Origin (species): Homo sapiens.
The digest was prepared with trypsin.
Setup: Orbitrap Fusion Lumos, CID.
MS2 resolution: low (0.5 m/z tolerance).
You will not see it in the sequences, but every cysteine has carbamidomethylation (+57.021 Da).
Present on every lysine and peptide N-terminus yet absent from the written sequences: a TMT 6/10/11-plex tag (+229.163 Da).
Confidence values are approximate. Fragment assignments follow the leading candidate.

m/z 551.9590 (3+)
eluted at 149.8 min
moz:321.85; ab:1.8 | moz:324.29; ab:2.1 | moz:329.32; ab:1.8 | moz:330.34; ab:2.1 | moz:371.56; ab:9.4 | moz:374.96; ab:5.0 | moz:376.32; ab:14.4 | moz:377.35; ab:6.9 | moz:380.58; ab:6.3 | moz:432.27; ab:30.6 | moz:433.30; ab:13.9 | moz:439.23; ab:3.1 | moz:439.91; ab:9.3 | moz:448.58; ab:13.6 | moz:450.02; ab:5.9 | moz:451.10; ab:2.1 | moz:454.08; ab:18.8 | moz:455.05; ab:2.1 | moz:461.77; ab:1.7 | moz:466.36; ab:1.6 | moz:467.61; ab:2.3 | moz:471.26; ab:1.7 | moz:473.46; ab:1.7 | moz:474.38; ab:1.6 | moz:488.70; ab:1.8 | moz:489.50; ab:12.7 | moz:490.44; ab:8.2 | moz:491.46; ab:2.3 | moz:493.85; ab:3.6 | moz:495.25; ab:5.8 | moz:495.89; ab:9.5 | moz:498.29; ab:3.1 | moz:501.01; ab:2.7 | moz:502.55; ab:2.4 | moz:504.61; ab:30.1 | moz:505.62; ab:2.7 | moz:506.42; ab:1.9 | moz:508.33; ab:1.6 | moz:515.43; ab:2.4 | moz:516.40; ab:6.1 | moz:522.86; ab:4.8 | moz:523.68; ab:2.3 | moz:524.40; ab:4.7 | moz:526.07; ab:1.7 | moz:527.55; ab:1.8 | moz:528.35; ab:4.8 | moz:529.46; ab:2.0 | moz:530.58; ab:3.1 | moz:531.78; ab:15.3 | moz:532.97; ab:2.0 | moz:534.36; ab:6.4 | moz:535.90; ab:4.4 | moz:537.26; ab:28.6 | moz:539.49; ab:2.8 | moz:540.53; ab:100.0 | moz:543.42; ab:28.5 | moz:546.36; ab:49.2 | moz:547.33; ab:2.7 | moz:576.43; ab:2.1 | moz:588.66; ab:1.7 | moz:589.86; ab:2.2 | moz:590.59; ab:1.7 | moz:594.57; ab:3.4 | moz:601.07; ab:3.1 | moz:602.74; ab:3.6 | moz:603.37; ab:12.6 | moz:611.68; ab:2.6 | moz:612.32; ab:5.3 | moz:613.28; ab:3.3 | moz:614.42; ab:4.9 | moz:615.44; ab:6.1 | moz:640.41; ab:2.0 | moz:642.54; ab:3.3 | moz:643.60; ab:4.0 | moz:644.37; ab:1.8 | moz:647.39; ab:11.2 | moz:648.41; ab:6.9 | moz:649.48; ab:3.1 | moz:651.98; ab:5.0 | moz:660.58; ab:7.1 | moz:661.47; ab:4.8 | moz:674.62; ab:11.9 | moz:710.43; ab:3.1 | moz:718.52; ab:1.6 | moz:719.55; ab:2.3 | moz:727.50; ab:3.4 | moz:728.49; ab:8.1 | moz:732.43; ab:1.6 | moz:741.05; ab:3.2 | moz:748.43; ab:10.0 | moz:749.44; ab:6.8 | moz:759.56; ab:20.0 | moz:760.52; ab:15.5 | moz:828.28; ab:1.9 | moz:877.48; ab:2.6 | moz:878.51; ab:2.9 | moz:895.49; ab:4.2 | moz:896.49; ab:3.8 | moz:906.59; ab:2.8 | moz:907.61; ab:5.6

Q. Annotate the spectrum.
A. y3 at 432.27, y7^2+ at 448.58, b6^2+ at 454.08, b7^2+ at 504.61, y4 at 546.36, y4 isotope at 547.33, y5 at 647.39, y6 at 748.43, b5 at 759.56, y7 at 895.49, b6 at 906.59

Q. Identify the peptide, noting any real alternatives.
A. VPFSVFTTNPCR, probability 99%

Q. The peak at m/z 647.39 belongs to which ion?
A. The ion observed at m/z 647.39 is y5. It represents the last 5 residues (TNPCR), charge 1+.